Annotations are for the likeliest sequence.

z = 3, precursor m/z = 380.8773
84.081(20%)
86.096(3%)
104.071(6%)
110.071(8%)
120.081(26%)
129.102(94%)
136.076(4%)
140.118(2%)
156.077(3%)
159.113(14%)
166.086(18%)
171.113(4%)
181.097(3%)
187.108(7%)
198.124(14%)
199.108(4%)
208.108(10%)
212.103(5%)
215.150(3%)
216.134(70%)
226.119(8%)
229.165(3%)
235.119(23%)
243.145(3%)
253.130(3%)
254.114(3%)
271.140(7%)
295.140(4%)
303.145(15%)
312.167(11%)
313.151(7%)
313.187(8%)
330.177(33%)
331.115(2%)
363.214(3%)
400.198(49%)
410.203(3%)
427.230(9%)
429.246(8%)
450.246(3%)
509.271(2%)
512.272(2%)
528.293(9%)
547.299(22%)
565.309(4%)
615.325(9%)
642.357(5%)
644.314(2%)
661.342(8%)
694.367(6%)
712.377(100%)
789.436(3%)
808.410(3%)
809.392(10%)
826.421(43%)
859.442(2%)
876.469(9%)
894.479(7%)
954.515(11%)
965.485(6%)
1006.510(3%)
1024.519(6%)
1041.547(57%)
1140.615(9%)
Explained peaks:
  166.086 y1 +F
  303.145 y2 +H
  400.198 y3 +P
  528.293 y4 +K
  615.325 y5 +S
  712.377 y6 +P
  826.421 y7 +N
  954.515 y8 +K
  1041.547 y9 +S
  187.108 b2 +VS
  429.246 b4 +KN
  694.367 y6-H2O
  808.410 y7-H2O
  809.392 y7-NH3
  1024.519 y9-NH3
  512.272 y9-H2O++
  509.271 b5-NH3
  159.113 a2
  1140.615 prec
  198.124 int SK-H2O
  212.103 int NP
  215.150 int KN-CO
  216.134 int SK
  235.119 int PH
  243.145 int KN
  312.167 int SKN-H2O
  313.187 int PSK
  330.177 int SKN
  363.214 int KPH
  427.230 int SKNP
  450.246 int SKPH
  547.299 int PSKPH
  84.081 immonium K-NH3
  110.071 immonium H
  120.081 immonium F
Putative peptide: VSKNPSKPHF (0.99)
Mods: none; Intensity explained: 74%; Cleavages seen: 9 of 9; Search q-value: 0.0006; Protein: Exportin-2 (CSE1L, P55060); Species: Homo sapiens

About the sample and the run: Species in the dataset: Homo sapiens and Human immunodeficiency virus 1. Experimental condition: strain: CD4.221-C*12:02; material: B lymphoblastoid cells; treatment: HIV-1 NL4-3 PolV472A infection; genotype: virus Pol V472A mutant; time: 3 days post infection; extract: HLA class I peptides (W6/32 immunoprecipitation); fraction: even fraction pool. Note that the peptides were measured with no protease digestion. What were the spectra measured on? Q Exactive HF.